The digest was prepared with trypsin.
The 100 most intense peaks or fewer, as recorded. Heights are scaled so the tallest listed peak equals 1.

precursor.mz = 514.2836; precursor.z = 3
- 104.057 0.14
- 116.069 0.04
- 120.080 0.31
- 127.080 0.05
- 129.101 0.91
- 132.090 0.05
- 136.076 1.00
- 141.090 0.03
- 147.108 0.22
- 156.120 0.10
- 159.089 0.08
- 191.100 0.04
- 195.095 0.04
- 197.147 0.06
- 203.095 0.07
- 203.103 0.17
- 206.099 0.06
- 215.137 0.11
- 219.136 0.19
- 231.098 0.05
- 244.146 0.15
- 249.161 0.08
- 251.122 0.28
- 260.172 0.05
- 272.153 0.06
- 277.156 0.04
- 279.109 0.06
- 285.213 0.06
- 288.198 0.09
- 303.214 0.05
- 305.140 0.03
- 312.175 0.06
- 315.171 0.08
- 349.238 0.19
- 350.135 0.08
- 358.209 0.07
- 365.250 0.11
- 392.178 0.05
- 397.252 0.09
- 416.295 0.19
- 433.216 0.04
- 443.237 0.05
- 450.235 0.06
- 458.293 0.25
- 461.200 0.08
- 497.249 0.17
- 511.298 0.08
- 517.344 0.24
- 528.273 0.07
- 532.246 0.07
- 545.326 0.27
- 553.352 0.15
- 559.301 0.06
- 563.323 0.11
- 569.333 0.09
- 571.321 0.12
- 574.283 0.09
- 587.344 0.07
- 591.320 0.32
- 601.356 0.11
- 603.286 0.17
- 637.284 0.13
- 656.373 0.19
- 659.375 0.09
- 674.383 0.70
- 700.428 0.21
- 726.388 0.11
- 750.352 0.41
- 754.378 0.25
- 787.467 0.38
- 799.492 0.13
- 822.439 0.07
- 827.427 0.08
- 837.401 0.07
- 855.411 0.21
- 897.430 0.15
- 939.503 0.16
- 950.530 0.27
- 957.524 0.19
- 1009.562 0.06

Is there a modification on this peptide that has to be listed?
The answer is no.

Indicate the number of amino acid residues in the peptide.
Length: 12 residues.

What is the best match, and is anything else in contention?
KADYIYIEEIRK
Assignment confidence: very high, 99%
Competing matches: none found

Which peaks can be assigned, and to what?
136.076 immonium Y, 129.101 y1-H2O, 674.383 y5, 787.467 y6, 591.320 b5, 950.530 y7, 754.378 b6, 656.373 y5-H2O, 416.295 y3, 563.323 a5, 574.283 b5-NH3, 350.135 int(ADY), 461.200 b4-NH3, 303.214 y2

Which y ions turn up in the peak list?
y2, y3, y5, y6 and y7.

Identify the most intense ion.
The identity of the m/z 136.076 peak is immonium Y: the immonium ion of tyrosine.

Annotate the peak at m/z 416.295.
That's y3 at m/z 416.295, in other words the last 3 residues (IRK), charge 1+.